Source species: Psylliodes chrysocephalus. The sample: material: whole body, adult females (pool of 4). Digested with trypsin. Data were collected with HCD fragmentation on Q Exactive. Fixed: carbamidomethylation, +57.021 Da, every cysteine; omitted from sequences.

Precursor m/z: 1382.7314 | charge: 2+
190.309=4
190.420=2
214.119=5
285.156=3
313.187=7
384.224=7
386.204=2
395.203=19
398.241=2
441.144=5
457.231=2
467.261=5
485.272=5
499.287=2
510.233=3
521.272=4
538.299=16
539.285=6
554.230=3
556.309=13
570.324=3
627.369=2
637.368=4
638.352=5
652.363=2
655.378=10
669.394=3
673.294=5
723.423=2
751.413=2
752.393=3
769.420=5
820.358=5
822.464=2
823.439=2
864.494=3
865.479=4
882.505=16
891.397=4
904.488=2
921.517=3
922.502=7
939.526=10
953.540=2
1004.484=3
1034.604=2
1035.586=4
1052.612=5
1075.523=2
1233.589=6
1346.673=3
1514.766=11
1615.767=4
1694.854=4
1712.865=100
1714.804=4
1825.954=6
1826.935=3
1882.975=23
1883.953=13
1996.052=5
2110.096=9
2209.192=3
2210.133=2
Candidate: NVVATAVNLGIPTPALGTALAFYDGYR - almost certain
Modified residues: none
Chemical formula: C127H198N32O37
Mass error: -4.1 ppm
Bond coverage: 20 of 26
Neutral mass: 2763.448 Da
Stretches of unproven order: N1-V2, P12-T13, P14-A15, G17-T18, G25-R27
Labelled peaks:
- 395.20: y3
- 510.23: y4
- 673.29: y5
- 820.36: y6
- 891.40: y7
- 1004.48: y8
- 1075.52: y9
- 1233.59: y11
- 1346.67: y12
- 1514.77: y14
- 1712.87: y16
- 1825.95: y17
- 1882.98: y18
- 1996.05: y19
- 2110.10: y20
- 214.12: b2
- 313.19: b3
- 384.22: b4
- 485.27: b5
- 556.31: b6
- 655.38: b7
- 769.42: b8
- 882.51: b9
- 939.53: b10
- 1052.61: b11
- 1694.85: y16-H2O
- 467.26: b5-H2O
- 538.30: b6-H2O
- 539.29: b6-NH3
- 637.37: b7-H2O
- 638.35: b7-NH3
- 751.41: b8-H2O
- 752.39: b8-NH3
- 864.49: b9-H2O
- 865.48: b9-NH3
- 921.52: b10-H2O
- 922.50: b10-NH3
- 1034.60: b11-H2O
- 1035.59: b11-NH3
- 285.16: AVN internal
- 386.20: TAVN internal
- 398.24: AVNL internal